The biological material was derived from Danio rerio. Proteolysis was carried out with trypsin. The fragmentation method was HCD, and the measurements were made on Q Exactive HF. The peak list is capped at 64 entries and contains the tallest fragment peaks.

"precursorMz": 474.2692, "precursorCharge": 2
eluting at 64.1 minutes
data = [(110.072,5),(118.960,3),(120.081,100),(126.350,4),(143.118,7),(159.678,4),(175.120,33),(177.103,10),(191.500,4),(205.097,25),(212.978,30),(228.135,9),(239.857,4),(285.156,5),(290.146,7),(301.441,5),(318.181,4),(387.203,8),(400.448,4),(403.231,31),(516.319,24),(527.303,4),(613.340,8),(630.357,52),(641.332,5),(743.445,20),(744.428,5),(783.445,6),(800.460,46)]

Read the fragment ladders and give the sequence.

With a charge of 2+, the precursor at m/z 474.2692 amounts to 946.524 Da as a neutral molecule.

For the y series, read from the C-terminus and start from water plus a proton (19.018):
y1 175.120: +156.102 = R
y2 290.146: +115.026 = D
y3 403.231: +113.085 = L/I
y4 516.319: +113.088 = L/I
y5 630.357: +114.038 = N
y6 743.445: +113.088 = L/I
y7 800.460: +57.015 = G
From the last y ion up to MH+: 147.07 = F

b series read N-terminus first; origin at a proton (1.007):
b2 205.097: +204.090 = perhaps F + G (order unknown)
b3 318.181: +113.084 = L/I

Peptide matched to the spectrum: FGLNLLDR, computed mass 946.524 Da. The mass differences alone cannot distinguish L from I.

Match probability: 0.99
What each peak is:
- imm. F, 120.081
- y1, 175.120
- a2, 177.103
- b2, 205.097
- internal LN, 228.135
- internal GLN, 285.156
- y2, 290.146
- b3, 318.181
- y3, 403.231
- y4, 516.319
- b5-H2O, 527.303
- y5-NH3, 613.340
- y5, 630.357
- y6, 743.445
- y7-NH3, 783.445
- y7, 800.460